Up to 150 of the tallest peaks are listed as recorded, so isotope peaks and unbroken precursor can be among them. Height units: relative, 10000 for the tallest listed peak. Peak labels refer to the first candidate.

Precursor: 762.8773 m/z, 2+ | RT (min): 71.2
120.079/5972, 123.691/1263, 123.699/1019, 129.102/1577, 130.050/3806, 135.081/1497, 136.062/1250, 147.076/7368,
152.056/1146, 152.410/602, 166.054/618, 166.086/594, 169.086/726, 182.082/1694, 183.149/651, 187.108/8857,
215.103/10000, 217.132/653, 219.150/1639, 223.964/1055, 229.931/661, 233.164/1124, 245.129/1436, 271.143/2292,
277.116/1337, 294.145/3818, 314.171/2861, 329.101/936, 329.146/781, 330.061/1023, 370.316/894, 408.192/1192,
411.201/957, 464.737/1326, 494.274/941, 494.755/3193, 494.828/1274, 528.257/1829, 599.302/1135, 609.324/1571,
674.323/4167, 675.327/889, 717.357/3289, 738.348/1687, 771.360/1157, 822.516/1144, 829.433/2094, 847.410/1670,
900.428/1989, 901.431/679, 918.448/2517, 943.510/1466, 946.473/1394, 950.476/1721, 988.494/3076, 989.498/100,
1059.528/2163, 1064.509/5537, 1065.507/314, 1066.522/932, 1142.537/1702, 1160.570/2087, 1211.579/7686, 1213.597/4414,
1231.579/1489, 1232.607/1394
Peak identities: 147.076 -> y1 +Q; 294.145 -> y2 +F; 674.323 -> y6; 950.476 -> y8 +YL; 1064.509 -> y9 +N; 1211.579 -> y10 +F; 215.103 -> b2 +DV; 314.171 -> b3 +V; 738.348 -> b6 +FNY; 988.494 -> b8 +LH; 494.755 -> b8^2+; 1059.528 -> b9 +A; 1160.570 -> b10 +T; 130.050 -> y1-NH3; 277.116 -> y2-NH3; 1213.597 -> b11-H2O; 187.108 -> a2; 528.257 -> int NYLH; 120.079 -> Imm-F; 675.327 -> y6 iso1; 989.498 -> b8 iso1; 1065.507 -> y9 iso1
Ranked matches:
1) DVVFNYLHATAFQ	confident
Molecular formula: C72H101N17O20
Theoretical neutral mass: 1523.7409 Da
Precursor error: -0.5 ppm
Explained intensity: 59%
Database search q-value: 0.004
Protein's organism: Homo sapiens
Residues the ladder does not order: D1-V2

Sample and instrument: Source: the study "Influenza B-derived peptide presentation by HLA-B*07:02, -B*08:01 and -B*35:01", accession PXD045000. The material is from Homo sapiens. Experimental condition: strain: C1R.B*35:01; material: B-lymphoblastoid cells; genotype: transfected with HLA-B*35:01; treatment: uninfected; extract: HLA class I peptides immunopurified with W6/32 antibody; fraction: pool 4. Take into account that no protease digestion was applied to these peptides. For these measurements the instrument was Q Exactive.